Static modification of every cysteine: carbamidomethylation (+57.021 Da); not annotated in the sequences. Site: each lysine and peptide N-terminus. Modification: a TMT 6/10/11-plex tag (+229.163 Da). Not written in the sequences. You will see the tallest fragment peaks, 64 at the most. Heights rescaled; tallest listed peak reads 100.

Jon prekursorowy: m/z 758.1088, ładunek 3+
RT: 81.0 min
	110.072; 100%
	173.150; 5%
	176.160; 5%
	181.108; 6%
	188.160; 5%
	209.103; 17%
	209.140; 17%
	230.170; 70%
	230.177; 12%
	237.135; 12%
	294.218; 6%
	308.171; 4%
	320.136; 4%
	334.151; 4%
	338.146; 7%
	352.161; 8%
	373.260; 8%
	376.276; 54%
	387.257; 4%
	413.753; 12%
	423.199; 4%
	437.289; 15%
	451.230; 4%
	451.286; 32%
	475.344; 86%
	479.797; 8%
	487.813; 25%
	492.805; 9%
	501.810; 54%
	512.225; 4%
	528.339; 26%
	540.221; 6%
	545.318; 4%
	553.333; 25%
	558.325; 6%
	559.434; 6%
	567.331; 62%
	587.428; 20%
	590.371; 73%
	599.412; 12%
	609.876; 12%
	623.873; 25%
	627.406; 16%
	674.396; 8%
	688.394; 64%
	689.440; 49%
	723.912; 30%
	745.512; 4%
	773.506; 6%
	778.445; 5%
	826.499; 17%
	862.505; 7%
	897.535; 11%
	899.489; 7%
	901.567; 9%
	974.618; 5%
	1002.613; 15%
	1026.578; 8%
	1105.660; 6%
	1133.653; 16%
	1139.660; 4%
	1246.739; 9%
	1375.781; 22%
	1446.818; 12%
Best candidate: KWQTMIEAHVDVK
Reliability: near certain, 99%
Close rivals: none close
Modified residues: only the fixed ones | Precursor error: +1.2 ppm | Matched intensity: 82% | Cleavages seen: 12 of 12 | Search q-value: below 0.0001 | Protein match: Small ribosomal subunit protein eS1 (RPS3A, P61247) | Position in protein: 116-128 | Taxon: Homo sapiens | Observed mass: 2271.305 Da | Order not fixed by the main ion series: none
Annotation:
110.072  imm(H)
181.108  internal-AH-CO
209.103  internal-AH
209.140  internal-HV-CO
230.170  cleaved tag
237.135  internal-HV
294.218  b1^2+
308.171  internal-AHV
320.136  internal-EAH-H2O
338.146  internal-EAH
352.161  internal-HVD
376.276  y1
387.257  b2^2+
413.753  y5^2+
423.199  internal-AHVD
451.230  internal-IEAH
451.286  b3^2+
475.344  y2
492.805  b4-H2O^2+
501.810  b4^2+
558.325  b5-H2O^2+
559.434  a1
567.331  b5^2+
587.428  b1
590.371  y3
623.873  b6^2+
688.394  b7^2+
689.440  y4
723.912  b8^2+
745.512  a2
773.506  b2
826.499  y5
897.535  y6
899.489  b11^2+
901.567  b3
974.618  a4
1002.613  b4
1026.578  y7
1105.660  a5
1133.653  b5
1139.660  y8
1246.739  b6
1375.781  b7
1446.818  b8

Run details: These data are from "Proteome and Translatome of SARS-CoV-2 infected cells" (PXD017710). Species: Homo sapiens. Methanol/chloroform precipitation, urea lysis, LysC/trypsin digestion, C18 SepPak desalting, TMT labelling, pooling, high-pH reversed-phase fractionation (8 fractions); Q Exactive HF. Recorded for this sample: run type: fraction series; material: cells; fraction: 7. Proteins were subjected to digestion with trypsin. Fragment spectra were generated by HCD and measured on Q Exactive HF.